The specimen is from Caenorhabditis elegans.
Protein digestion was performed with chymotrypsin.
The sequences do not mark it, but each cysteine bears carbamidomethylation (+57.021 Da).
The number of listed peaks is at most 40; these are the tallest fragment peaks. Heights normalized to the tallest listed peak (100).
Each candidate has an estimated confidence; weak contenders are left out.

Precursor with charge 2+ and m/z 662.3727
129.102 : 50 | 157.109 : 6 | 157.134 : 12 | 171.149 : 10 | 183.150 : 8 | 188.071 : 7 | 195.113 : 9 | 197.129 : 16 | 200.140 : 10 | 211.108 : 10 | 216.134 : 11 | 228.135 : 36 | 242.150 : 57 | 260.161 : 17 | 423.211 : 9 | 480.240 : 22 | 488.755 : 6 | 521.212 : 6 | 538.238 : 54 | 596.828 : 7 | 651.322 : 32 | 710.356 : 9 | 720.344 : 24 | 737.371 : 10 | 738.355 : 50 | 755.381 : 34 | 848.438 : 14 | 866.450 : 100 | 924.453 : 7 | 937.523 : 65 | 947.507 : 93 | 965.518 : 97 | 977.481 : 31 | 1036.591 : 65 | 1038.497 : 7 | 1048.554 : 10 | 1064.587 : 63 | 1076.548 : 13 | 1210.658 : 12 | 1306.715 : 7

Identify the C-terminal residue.
That is leucine or isoleucine (L/I).

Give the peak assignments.
y2 +QL = 260.16, b3 +RHE = 423.21, b4 +D = 538.24, b5 +L = 651.32, b6 +S = 738.36, b7 +K = 866.45, b8 +V = 965.52, b9 +V = 1064.59, b10^2 +Q = 596.83, y2-H2O = 242.15, b4-NH3 = 521.21, b6-H2O = 720.34, b7-H2O = 848.44, b8-H2O = 947.51, a6 = 710.36, a8 = 937.52, a9 = 1036.59, VQ-CO internal = 200.14, SK internal = 216.13, VQ internal = 228.14

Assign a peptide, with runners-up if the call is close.
RHEDLSKVVQL
How sure: 0.99

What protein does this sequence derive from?
DNA-directed RNA polymerases I and III subunit RPAC1 (rpac-40, Q9UAY9), residues 310 to 320.

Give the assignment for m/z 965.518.
m/z 965.518 represents b8, namely the first 8 residues (RHEDLSKV), charge 1+.

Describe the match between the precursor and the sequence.
The computed m/z is 662.3726; the error is therefore +0.1 ppm.

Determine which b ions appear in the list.
b3, b4, b5, b6, b7, b8, b9 and b10.